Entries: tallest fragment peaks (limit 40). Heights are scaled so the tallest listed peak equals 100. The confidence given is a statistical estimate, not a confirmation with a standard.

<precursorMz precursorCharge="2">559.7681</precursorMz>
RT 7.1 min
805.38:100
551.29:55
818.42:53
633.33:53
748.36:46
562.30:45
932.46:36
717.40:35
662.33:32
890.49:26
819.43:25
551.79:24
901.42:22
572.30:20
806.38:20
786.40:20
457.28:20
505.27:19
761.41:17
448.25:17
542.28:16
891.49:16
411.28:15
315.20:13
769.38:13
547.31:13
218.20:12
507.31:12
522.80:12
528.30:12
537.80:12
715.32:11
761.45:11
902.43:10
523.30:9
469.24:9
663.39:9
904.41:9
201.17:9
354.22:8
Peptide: K[Carboxymethyl]NGVDVDDAK [more likely than not, 75%]
Observed mass: 1117.522 Da
Peak identities: {"201.17": "y2-NH3", "218.20": "y2", "315.20": "y3-H2O", "448.25": "y4", "457.28": "b4", "547.31": "y5", "572.30": "b5", "662.33": "y6", "663.39": "y6+i", "761.41": "y7", "769.38": "b7-NH3", "786.40": "b7", "818.42": "y8", "819.43": "y8+i", "901.42": "b8", "902.43": "b8+i", "932.46": "y9"}

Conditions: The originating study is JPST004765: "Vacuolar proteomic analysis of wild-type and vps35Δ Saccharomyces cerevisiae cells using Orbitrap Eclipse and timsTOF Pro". Taxonomy: Saccharomyces cerevisiae. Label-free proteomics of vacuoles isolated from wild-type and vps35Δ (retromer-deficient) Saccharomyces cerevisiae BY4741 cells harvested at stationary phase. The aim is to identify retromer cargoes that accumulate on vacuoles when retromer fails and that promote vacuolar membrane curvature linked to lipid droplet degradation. Sample conditions: strain: BY4741; material: isolated vacuoles; genotype: vps35 deletion; time: stationary phase. The protein sample was treated with trypsin for digestion. Fragment m/z values are accurate only to about 0.5.